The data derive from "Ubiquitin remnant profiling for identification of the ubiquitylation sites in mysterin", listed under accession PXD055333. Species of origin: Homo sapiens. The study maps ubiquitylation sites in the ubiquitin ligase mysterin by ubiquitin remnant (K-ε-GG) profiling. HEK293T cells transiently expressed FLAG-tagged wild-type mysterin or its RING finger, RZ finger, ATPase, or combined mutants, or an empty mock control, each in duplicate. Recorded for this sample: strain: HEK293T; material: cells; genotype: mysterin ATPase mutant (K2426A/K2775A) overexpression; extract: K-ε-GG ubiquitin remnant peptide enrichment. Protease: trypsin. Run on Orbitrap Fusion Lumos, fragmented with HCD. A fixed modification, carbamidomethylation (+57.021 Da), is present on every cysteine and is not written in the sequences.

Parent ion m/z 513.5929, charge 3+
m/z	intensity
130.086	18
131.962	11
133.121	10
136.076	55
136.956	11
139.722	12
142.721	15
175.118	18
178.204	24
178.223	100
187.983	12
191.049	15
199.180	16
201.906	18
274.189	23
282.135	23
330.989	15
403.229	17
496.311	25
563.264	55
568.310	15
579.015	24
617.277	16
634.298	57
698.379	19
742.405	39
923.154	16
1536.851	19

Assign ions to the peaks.
136.076 immonium Y
175.118 y1
274.189 y2
282.135 y4++
403.229 y3
563.264 y4
617.277 y5-NH3
634.298 y5
742.405 b6

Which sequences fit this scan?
{"K(+114.04)LLTDGYACEVR": "99%"}

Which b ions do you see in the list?
b6.

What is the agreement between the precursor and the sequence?
The theoretical m/z is 513.5926, which gives an error of +0.6 ppm.

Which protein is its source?
NF-kappa-B-repressing factor (NKRF, O15226), residues 234 to 245.